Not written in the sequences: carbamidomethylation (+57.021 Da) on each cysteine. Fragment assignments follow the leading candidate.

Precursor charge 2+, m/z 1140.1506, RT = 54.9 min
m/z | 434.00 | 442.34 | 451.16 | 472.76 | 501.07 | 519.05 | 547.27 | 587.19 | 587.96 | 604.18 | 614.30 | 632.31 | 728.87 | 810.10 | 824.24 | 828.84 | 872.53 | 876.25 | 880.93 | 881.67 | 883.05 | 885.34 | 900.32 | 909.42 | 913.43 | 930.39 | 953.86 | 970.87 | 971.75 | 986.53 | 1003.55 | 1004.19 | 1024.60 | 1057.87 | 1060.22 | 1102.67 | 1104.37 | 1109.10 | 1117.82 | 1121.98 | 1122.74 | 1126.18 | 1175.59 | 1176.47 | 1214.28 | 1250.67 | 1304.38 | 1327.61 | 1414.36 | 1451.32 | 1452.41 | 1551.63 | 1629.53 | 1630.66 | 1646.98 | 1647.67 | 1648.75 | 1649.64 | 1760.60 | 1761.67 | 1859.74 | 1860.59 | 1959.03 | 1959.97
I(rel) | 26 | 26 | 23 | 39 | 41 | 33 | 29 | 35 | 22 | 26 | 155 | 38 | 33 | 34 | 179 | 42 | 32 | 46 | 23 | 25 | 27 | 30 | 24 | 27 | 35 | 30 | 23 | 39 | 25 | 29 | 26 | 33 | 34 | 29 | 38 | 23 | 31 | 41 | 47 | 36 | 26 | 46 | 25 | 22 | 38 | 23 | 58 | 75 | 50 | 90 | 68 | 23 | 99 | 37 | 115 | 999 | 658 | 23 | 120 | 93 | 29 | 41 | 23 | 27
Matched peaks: 434.00 y4, 547.27 y5 +L, 876.25 y8 +ELS, 1304.38 y12, 1451.32 y13 +F, 1647.67 y15 +PV, 824.24 y15++, 1760.60 y16 +I, 880.93 y16++, 1859.74 y17 +V, 930.39 y17++, 519.05 b6, 632.31 b7 +I, 1959.03 b19, 1629.53 y15-H2O, 501.07 b6-H2O, 614.30 b7-H2O, 810.10 b9-H2O, 604.18 a7, 1452.41 y13 isotope, 1648.75 y15 isotope, 1761.67 y16 isotope, 1860.59 y17 isotope, 1959.97 b19 isotope
Proposed peptides:
- GGGTFVIPVFQTAKELSLLSSK - 0.90
Formula: C105H171N25O31; Theoretical neutral mass: 2278.2573 Da; Intensity explained: 68%; Backbone bonds with an ion: 9 of 21; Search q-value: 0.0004; Species: Trichococcus patagoniensis; Residues the ladder does not order: G1-F5, P8-V9, Q11-K14, E15-S17, S20-K22

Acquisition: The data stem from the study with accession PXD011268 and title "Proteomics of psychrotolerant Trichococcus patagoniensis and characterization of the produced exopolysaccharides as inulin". The biological material was derived from Trichococcus patagoniensis. Sample details: strain: DSM 18806T; material: cells; treatment: growth at 0 °C; extract: French press lysate, in-gel tryptic digest; fraction: gel slice b. The proteins underwent trypsin digestion. The peptide ions were fragmented by CID; the mass spectrometer was LTQ Orbitrap. Expect fragment mass errors of up to 0.5 m/z.